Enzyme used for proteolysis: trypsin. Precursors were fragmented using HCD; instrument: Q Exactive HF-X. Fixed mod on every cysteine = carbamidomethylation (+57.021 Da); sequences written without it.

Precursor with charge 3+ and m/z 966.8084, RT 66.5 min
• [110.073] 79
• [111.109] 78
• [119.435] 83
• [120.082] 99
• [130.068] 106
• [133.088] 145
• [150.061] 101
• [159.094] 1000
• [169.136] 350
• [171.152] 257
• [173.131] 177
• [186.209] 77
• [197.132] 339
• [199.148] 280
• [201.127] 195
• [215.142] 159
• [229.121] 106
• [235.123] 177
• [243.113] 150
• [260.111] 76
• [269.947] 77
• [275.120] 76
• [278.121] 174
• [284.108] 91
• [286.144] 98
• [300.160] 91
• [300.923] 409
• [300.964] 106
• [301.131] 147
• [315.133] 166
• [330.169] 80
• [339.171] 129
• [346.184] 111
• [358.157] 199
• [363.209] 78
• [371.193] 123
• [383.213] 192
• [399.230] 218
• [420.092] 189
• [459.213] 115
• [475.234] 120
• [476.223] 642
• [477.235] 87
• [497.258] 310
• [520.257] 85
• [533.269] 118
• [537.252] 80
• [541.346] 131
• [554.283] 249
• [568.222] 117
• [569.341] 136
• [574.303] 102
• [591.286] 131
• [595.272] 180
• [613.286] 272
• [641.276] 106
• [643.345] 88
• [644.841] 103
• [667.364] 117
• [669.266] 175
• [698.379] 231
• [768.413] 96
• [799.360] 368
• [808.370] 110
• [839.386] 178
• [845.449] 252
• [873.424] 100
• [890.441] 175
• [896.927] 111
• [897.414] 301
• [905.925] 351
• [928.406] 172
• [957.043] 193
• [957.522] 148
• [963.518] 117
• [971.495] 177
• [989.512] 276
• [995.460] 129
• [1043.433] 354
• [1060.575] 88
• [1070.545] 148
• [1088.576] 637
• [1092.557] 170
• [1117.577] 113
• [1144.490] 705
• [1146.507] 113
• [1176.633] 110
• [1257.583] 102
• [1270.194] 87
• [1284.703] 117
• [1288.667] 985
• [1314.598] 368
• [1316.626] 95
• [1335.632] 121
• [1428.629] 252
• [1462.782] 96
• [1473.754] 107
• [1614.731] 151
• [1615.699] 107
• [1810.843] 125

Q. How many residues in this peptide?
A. It contains 26 residues.

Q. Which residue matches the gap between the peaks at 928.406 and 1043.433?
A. Measured gap 115.027 versus residue mass 115.027: a match to aspartate (D).

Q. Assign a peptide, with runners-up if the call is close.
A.
1. VVEGLAEFSGVPVWNGLTDEWHPTQM (firm)

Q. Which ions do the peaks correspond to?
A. 159.094 W immonium, 1144.490 y9, 476.223 y4, 1088.576 b11, 799.360 y6, 1314.598 y11, 1043.433 y8, 905.925 y15++, 169.136 int. VP-CO, 197.132 int. VP, 497.258 int. PVWN, 897.414 y15-NH3++, 199.148 b2, 989.512 b10, 613.286 y5, 171.152 a2, 845.449 b8, 1428.629 y12, 554.283 int. PVWNG, 698.379 b7, 399.230 int. VEGL, 358.157 int. WNG, 201.127 int. VE-CO, 383.213 int. PVW, 595.272 y5-H2O, 971.495 b10-H2O, 235.123 int. HP, 278.121 y2, 928.406 y7, 215.142 int. LT, 1614.731 y13, 1070.545 b11-H2O, 301.131 int. WN, 569.341 b6, 1810.843 y15, 1284.703 b13, 568.222 int. DEWH, 667.364 int. PVWNGL, 459.213 int. LTDE, 896.927 y15-H2O++, 229.121 int. VE, 1257.583 y10, 150.061 y1, 120.082 F immonium, 286.144 int. VEG, 300.160 int. EGL, 1060.575 a11, 330.169 int. LTD, 110.073 H immonium, 260.111 y2-H2O

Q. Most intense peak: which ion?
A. The identity of the m/z 159.094 peak is W immonium: the immonium ion of tryptophan.

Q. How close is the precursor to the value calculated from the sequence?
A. That is an error of +11.7 ppm, since the calculated m/z is 966.7971.

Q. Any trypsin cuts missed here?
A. Missed sites: 0.